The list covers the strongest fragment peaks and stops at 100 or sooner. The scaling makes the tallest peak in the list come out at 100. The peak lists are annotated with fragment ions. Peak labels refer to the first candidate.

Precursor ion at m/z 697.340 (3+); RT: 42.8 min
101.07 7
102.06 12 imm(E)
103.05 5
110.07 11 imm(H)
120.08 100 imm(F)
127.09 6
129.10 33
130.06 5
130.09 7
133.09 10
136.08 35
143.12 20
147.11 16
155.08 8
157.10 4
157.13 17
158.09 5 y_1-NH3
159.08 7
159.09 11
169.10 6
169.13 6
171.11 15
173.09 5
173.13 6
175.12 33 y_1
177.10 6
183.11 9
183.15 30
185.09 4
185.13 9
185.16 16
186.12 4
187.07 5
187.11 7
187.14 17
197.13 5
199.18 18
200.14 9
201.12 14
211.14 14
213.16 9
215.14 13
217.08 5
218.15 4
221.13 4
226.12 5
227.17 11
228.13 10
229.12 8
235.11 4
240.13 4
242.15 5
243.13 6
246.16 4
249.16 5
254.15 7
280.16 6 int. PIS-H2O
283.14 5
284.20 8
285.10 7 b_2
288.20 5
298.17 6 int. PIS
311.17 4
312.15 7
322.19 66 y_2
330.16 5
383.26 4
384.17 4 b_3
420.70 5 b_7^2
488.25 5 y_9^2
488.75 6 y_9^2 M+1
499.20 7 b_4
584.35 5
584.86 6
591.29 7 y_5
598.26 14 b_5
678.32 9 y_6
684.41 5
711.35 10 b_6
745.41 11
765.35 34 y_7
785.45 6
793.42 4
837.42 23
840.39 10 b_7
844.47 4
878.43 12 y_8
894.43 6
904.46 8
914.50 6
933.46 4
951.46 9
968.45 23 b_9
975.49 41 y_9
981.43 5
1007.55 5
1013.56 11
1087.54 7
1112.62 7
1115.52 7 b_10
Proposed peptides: {"M[Oxidation]HVDVIEAGFPISSPGDFR": 0.98}
Mods: oxidation on M1
Share of listed intensity explained: 40%
Cleavages seen: 14 of 18
Residues the ladder does not order: M1-H2, A8-G9, P15-D17

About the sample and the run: Sample details: organism: Homo sapiens; material: ancient dental calculus; protein fraction: insoluble (GuHCl). Digestion of the proteins employed trypsin.